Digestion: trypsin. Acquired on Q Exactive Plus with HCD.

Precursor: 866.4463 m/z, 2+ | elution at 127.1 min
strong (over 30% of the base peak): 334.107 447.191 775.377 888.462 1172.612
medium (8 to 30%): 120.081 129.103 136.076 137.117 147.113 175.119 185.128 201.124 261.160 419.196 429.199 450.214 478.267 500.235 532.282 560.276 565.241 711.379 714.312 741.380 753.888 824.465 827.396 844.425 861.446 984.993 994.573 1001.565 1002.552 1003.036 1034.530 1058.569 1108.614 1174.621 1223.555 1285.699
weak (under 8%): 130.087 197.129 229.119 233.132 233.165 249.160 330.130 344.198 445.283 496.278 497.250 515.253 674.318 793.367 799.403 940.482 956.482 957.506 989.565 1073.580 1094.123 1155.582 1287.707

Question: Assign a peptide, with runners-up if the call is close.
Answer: ADM[Oxidation]LLNGILPIDQM[Oxidation]R (confident, 99%)

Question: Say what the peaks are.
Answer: 775.377 y6, 888.462 y7, 1172.612 y10, 334.107 b3, 447.191 b4, 1058.569 y9, 711.379 y6-CH4SO, 560.276 b5, 1108.614 y10-CH4SO, 824.465 y7-CH4SO, 450.214 y3, 827.396 b8-NH3, 565.241 y4, 532.282 a5, 1285.699 y11, 844.425 b8, 714.312 b7-NH3, 994.573 y9-CH4SO, 419.196 a4, 175.119 y1, 201.124 internal ID-CO, 957.506 b9, 1155.582 y10-NH3, 229.119 internal ID, 940.482 b9-NH3, 496.278 b5-CH4SO, 674.318 b6